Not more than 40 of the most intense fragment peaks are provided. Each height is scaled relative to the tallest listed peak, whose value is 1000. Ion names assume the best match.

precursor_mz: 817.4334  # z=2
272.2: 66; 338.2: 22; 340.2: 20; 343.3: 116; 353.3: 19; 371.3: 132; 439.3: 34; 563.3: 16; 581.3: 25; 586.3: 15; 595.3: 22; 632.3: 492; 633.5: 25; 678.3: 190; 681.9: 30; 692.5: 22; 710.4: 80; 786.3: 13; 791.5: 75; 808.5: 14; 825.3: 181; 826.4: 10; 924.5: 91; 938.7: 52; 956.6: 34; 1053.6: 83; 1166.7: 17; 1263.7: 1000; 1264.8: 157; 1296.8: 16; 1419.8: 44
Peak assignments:
338.2: y2 +YR
678.3: y5 +PNE
825.3: y6 +F
924.5: y7 +V
1263.7: y10 +PLE
632.3: y10^2
681.9: y11^2 +V
1419.8: y12 +G
272.2: b3 +TIG
371.3: b4 +V
956.6: b9
1296.8: b12 +PNE
353.3: b4-H2O
692.5: b7-H2O
791.5: b8-H2O
938.7: b9-H2O
343.3: a4
1053.6: y8 or b10
826.4: y6+i
1264.8: y10+i
Potential peptides: {"TIGVPLEVFPNEYR": "99%"}
Modifications: none
Mass error: +0.7 ppm
Matched intensity: 91%
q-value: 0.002
Protein match: NAD(P) transhydrogenase, mitochondrial (PAPYR_8461, B0F474)
Residues: 536-549
Organism: Paratrimastix pyriformis
Order taken from the database: T1-I2, P5-E7, P10-E12, Y13-R14

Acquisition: Source organism: Paratrimastix pyriformis. Experimental condition: material: cells; tmt channels: differential centrifugation subcellular fractions (LOPIT). The digestion used trypsin. Recorded with CID fragmentation (instrument: Orbitrap Fusion). Fragment m/z values are accurate only to about 0.5.